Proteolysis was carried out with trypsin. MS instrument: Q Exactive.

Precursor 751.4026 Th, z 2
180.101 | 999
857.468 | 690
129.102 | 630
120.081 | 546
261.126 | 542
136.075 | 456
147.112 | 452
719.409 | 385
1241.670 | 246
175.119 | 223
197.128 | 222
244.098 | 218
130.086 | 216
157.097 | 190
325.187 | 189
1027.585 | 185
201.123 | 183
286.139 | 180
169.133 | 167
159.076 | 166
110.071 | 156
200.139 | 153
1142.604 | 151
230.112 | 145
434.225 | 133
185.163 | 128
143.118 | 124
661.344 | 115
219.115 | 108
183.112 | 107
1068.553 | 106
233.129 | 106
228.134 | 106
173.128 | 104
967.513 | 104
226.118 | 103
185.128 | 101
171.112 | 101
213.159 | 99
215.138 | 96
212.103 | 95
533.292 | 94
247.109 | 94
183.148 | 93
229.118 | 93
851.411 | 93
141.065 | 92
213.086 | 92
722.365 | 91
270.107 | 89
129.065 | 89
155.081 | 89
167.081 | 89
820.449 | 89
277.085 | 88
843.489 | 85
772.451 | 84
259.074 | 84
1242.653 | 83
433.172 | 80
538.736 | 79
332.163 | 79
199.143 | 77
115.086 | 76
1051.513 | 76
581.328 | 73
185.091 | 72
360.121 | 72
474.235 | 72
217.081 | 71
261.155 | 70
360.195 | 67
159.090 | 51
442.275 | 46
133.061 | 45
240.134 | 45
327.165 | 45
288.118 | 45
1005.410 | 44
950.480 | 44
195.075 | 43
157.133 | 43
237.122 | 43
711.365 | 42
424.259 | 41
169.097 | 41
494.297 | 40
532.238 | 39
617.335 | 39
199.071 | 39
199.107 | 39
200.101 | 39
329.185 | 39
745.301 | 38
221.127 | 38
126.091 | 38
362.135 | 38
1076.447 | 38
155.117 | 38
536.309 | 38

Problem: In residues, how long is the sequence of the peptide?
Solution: Peptide length = 14 residues.

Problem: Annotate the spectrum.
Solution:
147.112 y1 +K
434.225 y4 +TGE
533.292 y5 +V
661.344 y6 +Q
857.468 y8 +PV
1027.585 y10 +GL
1142.604 y11 +D
1241.670 y12 +V
261.126 b2 +LM(ox)
360.195 b3 +V
532.238 b5 +DG
129.102 y1-18
130.086 y1-17
197.128 b2-64
581.328 b6-64
233.129 a2
270.107 internal TGE-18
288.118 internal TGE
325.187 internal PVQ
362.135 internal M(ox)VD

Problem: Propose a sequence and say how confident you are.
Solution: {"LM(ox)VDGLPVQVTGEK": 0.99}
Likely also present: GVEM(ox)TFTPQTFVK (2+, m/z 750.87): b2 157.097, b3 286.139, b4 433.172, y4 494.297, y6 719.409, y7 820.449